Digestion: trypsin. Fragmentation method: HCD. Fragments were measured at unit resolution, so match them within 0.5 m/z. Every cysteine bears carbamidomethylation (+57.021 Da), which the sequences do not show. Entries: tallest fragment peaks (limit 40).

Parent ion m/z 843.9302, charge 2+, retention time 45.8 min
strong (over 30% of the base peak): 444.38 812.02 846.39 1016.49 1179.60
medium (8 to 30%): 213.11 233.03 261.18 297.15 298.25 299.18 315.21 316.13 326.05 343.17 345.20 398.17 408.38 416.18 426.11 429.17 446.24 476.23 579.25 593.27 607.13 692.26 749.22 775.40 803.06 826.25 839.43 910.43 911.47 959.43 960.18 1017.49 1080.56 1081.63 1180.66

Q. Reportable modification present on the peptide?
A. Yes. Present: oxidation on M9.

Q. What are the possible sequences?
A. KADEYGIAM(ox)VFTGIR (confidence 0.99)

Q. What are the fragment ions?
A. 297.15 [b(3)-H2O] | 298.25 [b(3)-NH3] | 315.21 [b(3)] | 345.20 [y(3)] | 416.18 [a(4)] | 426.11 [b(4)-H2O] | 429.17 [y(4)-NH3] | 446.24 [y(4)] | 579.25 [a(5)] | 593.27 [y(5)] | 607.13 [b(5)] | 692.26 [y(6)] | 839.43 [y(7)] | 910.43 [y(8)] | 911.47 [y(8) 13C] | 1080.56 [y(10)] | 1081.63 [y(10) 13C]

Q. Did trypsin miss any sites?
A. Uncut after K1; total 1.

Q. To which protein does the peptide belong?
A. Bifunctional purine biosynthesis protein PurH (purH, P12048), residues 494 to 508.

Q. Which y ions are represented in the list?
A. y3, y4, y5, y6, y7, y8 and y10.